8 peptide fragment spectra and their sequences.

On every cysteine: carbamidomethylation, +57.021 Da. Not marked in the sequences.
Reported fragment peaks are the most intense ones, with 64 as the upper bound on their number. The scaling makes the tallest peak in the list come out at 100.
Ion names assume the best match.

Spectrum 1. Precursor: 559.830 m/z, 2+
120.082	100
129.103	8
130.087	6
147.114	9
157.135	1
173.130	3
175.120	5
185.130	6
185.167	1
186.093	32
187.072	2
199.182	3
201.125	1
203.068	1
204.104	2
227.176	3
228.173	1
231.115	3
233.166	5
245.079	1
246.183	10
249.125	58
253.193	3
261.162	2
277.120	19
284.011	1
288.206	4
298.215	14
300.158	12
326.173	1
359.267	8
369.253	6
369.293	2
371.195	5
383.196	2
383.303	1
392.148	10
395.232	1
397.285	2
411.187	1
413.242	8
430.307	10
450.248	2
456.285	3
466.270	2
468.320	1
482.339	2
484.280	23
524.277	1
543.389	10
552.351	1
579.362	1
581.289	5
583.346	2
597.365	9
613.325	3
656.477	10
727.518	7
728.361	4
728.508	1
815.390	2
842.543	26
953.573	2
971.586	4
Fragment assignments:
ion	m/z
y(1) +K	147.11
y(2) +V	246.18
y(3) +I	359.27
y(4) +A	430.31
y(5) +L	543.39
y(6) +L	656.48
y(7) +A	727.52
y(8) +D	842.54
y(9) +E	971.59
b(2) +FE	277.12
b(3) +D	392.15
y(1)-H2O	129.10
y(1)-NH3	130.09
y(2)-H2O	228.17
y(9)-H2O	953.57
a(2)	249.13
int. AL-CO	157.14
int. AL	185.13
int. DA	187.07
int. LL-CO	199.18
int. LL	227.18
int. ED	245.08
int. ALL	298.22
int. DAL	300.16
int. ALLA	369.25
int. LAIV	397.29
int. DALL	413.24
imm. F	120.08
Proposed sequence: FEDALLAIVK 0.99
Calculated mass: 1117.6383 Da; Species: Homo sapiens; Residues whose order the peaks leave open: none

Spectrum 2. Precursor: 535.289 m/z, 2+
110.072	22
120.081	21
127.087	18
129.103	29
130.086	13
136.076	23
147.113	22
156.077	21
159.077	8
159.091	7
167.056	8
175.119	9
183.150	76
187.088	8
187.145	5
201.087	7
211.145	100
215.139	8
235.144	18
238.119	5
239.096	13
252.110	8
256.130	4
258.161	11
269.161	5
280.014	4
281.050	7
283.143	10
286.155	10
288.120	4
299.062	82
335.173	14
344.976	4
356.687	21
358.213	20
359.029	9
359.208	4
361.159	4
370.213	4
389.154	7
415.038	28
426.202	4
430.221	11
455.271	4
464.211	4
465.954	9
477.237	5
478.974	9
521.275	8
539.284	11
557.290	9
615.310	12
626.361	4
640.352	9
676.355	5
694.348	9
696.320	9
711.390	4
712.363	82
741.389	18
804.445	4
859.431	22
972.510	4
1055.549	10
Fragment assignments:
ion	m/z
y(1) +H	156.08
y(2) +L	269.16
y(3) +T	370.21
y(6) +GTS	615.31
y(7) +P	712.36
y(7) 2+	356.69
y(8) +F	859.43
y(8) 2+	430.22
y(9) +L	972.51
b(2) +PL	211.15
b(3) +F	358.21
b(4) +P	455.27
y(7)-H2O	694.35
a(2)	183.15
int. GT	159.08
int. TL-CO	187.15
int. TL	215.14
int. PGT-H2O	238.12
int. PGT	256.13
int. PGTSTL	557.29
imm. H	110.07
imm. F	120.08
Proposed sequence: PLFPGTSTLH 0.99
Calculated mass: 1068.5604 Da; Species: Homo sapiens; Residues whose order the peaks leave open: G5-S7

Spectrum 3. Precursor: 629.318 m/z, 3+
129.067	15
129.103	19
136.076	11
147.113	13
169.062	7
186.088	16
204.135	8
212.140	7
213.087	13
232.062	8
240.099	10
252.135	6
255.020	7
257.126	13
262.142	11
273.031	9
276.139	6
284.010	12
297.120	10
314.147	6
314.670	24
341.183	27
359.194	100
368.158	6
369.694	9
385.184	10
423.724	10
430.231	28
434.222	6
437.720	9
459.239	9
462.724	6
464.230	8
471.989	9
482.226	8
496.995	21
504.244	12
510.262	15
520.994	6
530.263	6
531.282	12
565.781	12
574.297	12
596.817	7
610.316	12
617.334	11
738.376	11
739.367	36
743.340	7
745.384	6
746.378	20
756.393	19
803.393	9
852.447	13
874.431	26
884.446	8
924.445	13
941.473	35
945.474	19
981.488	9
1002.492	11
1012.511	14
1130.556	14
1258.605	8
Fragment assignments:
ion	m/z
y(1) +K	147.11
y(2) +D	262.14
y(3) +P	359.19
y(4) +A	430.23
y(5) +T	531.28
y(6) 2+ +P	314.67
y(7) +Q	756.39
y(8) +Q	884.45
y(9) +G	941.47
y(10) +A	1012.51
b(2) +PD	213.09
b(3) +K	341.18
b(4) +Y	504.24
b(5) +L	617.33
b(6) +E	746.38
b(7) +G	803.39
b(8) +A	874.43
b(8) 2+	437.72
b(9) +A	945.47
b(10) +G	1002.49
b(11) +Q	1130.56
b(11) 2+	565.78
b(12) +Q	1258.61
y(1)-H2O	129.10
y(6)-H2O	610.32
y(7)-H2O	738.38
y(7)-NH3	739.37
y(7)-H2O 2+	369.69
y(8)-NH3 2+	434.22
y(9)-NH3	924.45
y(9)-NH3 2+	462.72
b(9)-H2O 2+	464.23
int. GA	129.07
int. GQ	186.09
int. QQ	257.13
int. GQQ	314.15
int. AGQQ	385.18
int. PTAPD	482.23
imm. Y	136.08
Proposed sequence: PDKYLEGAAGQQPTAPDK 0.99
Calculated mass: 1884.9218 Da; Species: Homo sapiens; Residues whose order the peaks leave open: P1-D2

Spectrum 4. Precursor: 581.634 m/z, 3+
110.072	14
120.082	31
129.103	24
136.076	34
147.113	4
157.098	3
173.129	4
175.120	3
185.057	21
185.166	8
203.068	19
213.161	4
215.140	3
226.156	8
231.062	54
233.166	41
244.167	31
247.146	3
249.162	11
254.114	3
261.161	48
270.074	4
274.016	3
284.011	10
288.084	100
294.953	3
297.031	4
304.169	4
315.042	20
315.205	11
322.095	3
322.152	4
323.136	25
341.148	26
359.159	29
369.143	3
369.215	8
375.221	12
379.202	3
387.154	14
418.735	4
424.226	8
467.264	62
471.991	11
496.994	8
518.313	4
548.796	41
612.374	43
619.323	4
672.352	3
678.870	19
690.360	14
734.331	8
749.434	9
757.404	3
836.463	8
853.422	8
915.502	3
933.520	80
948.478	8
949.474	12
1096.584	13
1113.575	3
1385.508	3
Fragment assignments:
ion	m/z
y(1) +K	147.11
y(2) +P	244.17
y(3) +A	315.21
y(6) +PTV	612.37
y(7) +H	749.43
y(7) 2+	375.22
y(8) +S	836.46
y(8) 2+	418.74
y(9) +P	933.52
y(9) 2+	467.26
y(10) +Y	1096.58
y(10) 2+	548.80
y(12) 2+ +FL	678.87
b(2) +DD	231.06
b(3) +G	288.08
b(4) +V	387.15
y(1)-H2O	129.10
y(2)-H2O	226.16
y(5)-H2O 2+	249.16
y(9)-H2O	915.50
b(3)-H2O	270.07
b(4)-H2O	369.14
a(2)	203.07
a(4)	359.16
int. GV	157.10
int. FL-CO	233.17
int. VF	247.15
int. FL	261.16
int. GVF	304.17
int. PSH	322.15
int. PTVA	369.22
int. FLY	424.23
int. PSHPTV	619.32
imm. H	110.07
imm. F	120.08
imm. Y	136.08
Proposed sequence: DDGVFLYPSHPTVAPK 0.99
Calculated mass: 1741.8675 Da; Species: Homo sapiens; Residues whose order the peaks leave open: F5-L6, P11-V13

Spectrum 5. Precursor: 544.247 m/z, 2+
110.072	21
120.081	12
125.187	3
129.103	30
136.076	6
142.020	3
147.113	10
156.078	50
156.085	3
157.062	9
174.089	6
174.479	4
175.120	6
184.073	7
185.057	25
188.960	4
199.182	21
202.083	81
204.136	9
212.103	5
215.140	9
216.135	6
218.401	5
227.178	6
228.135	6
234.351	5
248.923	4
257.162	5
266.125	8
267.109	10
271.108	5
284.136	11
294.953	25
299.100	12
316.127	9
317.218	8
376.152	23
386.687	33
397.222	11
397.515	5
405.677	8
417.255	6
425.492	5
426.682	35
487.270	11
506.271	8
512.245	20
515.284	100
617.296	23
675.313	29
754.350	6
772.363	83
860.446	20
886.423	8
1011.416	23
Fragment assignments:
ion	m/z
y(1) +H	156.08
y(2) +Q	284.14
y(3) +L	397.22
y(4) +D	512.25
y(5) +Y	675.31
y(6) +P	772.36
y(6) 2+	386.69
b(2) +SN	202.08
b(3) +N	316.13
y(2)-H2O	266.13
y(2)-NH3	267.11
y(6)-H2O	754.35
b(2)-H2O	184.07
b(2)-NH3	185.06
b(3)-NH3	299.10
a(2)	174.09
int. NP	212.10
int. PYD	376.15
int. PYDLQ	617.30
imm. H	110.07
imm. Y	136.08
Proposed sequence: SNNPYDLQH 0.99
Calculated mass: 1086.4730 Da; Species: Homo sapiens; Residues whose order the peaks leave open: S1-N2

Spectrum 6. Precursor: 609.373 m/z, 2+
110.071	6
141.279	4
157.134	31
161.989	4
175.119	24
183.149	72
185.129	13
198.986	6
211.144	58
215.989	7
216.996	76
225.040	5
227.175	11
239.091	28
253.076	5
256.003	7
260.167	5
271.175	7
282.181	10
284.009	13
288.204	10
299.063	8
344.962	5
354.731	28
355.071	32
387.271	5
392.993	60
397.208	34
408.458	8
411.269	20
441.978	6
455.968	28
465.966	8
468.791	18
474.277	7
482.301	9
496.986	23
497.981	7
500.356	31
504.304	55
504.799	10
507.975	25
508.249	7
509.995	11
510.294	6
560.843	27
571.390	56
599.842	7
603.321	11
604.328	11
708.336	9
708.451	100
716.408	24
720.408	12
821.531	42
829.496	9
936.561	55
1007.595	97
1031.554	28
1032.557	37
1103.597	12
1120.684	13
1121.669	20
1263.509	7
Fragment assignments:
ion	m/z
y(1) +R	175.12
y(2) +L	288.20
y(3) +V	387.27
y(4) +L	500.36
y(5) +A	571.39
y(6) +H	708.45
y(6) 2+	354.73
y(7) +L	821.53
y(7) 2+	411.27
y(8) +D	936.56
y(8) 2+	468.79
y(9) +A	1007.60
y(9) 2+	504.30
y(10) +L	1120.68
y(10) 2+	560.84
b(2) +PL	211.14
b(3) +A	282.18
b(4) +D	397.21
b(5) +L	510.29
y(2)-NH3	271.18
a(2)	183.15
a(5)	482.30
int. LA-CO	157.13
int. LA	185.13
imm. H	110.07
Proposed sequence: PLADLHALVLR 0.99
Calculated mass: 1216.7292 Da; Species: Homo sapiens; Residues whose order the peaks leave open: none

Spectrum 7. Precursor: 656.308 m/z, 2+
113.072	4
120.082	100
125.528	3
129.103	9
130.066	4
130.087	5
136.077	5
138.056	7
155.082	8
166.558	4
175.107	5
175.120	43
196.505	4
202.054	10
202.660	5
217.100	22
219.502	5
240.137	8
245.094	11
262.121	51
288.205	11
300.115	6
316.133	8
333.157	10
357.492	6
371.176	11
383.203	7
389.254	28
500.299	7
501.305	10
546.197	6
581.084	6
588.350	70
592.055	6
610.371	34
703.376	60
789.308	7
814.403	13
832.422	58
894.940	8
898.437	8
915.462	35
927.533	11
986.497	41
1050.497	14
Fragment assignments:
ion	m/z
y(1) +R	175.12
y(2) +L	288.21
y(3) +T	389.25
y(5) +AQ	588.35
y(6) +D	703.38
y(7) +E	832.42
y(9) +AM(+15.99)	1050.50
b(2) +FN	262.12
b(3) +A	333.16
y(7)-H2O	814.40
y(8)-CH4SO	915.46
y(9)-CH4SO	986.50
b(2)-NH3	245.09
b(3)-NH3	316.13
imm. F	120.08
Proposed sequence: FNAM(+15.99)EDAQTLR 0.99
Calculated mass: 1310.5925 Da; Species: Homo sapiens; Residues whose order the peaks leave open: F1-N2, A7-Q8

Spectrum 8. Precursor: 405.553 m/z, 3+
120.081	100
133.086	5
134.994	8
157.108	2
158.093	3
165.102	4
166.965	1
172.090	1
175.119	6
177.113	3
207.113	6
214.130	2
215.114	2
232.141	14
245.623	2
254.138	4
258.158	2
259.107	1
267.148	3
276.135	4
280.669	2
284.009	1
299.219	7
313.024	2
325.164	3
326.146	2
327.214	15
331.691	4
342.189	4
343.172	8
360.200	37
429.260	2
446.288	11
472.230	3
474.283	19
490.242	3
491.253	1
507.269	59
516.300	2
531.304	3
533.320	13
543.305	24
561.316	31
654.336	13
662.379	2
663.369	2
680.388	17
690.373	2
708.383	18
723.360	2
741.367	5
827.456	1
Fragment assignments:
ion	m/z
y(1) +R	175.12
y(2) +G	232.14
y(3) +Q	360.20
y(4) +F	507.27
y(4) 2+	254.14
y(5) +F	654.34
y(6) +S	741.37
b(2) +RG	214.13
b(3) +L	327.21
b(4) +F	474.28
b(5) +S	561.32
b(6) +F	708.38
y(1)-H2O	157.11
y(1)-NH3	158.09
y(2)-NH3	215.11
y(3)-H2O	342.19
y(3)-NH3	343.17
y(3)-NH3 2+	172.09
y(4)-NH3	490.24
y(4)-NH3 2+	245.62
y(6)-H2O	723.36
b(5)-H2O	543.31
b(6)-H2O	690.37
a(3)	299.22
a(4)	446.29
a(5)	533.32
a(6)	680.39
int. FQ	276.14
imm. F	120.08
Proposed sequence: RGLFSFFQGR 0.99
Calculated mass: 1213.6356 Da; Species: Homo sapiens; Residues whose order the peaks leave open: R1-G2

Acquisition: The sample is from Homo sapiens. The experiment used HCD for fragmentation.